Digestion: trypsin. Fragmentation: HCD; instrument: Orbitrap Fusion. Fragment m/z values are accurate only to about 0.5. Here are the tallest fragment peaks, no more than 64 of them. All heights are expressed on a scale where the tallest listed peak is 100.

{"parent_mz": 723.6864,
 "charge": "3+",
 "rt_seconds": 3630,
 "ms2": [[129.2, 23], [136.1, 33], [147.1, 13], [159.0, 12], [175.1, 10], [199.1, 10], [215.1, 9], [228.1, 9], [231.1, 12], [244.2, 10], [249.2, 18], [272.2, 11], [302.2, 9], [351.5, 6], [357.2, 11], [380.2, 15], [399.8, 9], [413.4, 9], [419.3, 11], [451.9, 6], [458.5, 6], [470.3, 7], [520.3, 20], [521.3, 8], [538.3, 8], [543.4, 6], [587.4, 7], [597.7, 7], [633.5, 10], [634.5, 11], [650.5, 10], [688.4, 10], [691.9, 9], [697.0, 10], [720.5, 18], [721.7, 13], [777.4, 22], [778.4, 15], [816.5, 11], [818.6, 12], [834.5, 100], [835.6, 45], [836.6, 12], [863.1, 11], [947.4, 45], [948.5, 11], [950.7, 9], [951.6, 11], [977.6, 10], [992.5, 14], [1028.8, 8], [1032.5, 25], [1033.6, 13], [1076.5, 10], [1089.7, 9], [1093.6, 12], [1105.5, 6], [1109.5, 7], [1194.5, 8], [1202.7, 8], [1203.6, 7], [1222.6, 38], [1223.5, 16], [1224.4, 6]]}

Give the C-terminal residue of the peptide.
Arginine (R).

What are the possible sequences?
- LYDDRAEETELGGSLTFPR: almost certain, 99%

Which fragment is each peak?
y1+ 175.1
y2+ 272.2
y3+ 419.3
y4+ 520.3
y5+ 633.5
y6+ 720.5
y7+ 777.4
y8+ 834.5
y10+ 1076.5
y17++ 947.4
y18++ 1028.8
b8+ 992.5
b9+ 1093.6
b10+ 1222.6
b12++ 697.0
b9-H2O++ 538.3
a2+ 249.2
b15-H2O++ or y8-H2O+ 816.5
Imm-Y 136.1
y4+ M+1 521.3
y8+ M+1 835.6
b10+ M+1 1223.5

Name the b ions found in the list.
b8, b9, b10 and b12.

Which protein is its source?
Kinesin-like protein KIF24 (Kif24, Q6NWW5), residues 1161 to 1179.

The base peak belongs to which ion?
The ion y8+ accounts for m/z 834.5: the last 8 residues (GGSLTFPR), charge 1+.

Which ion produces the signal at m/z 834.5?
What appears at m/z 834.5 is y8+, namely the last 8 residues (GGSLTFPR), charge 1+.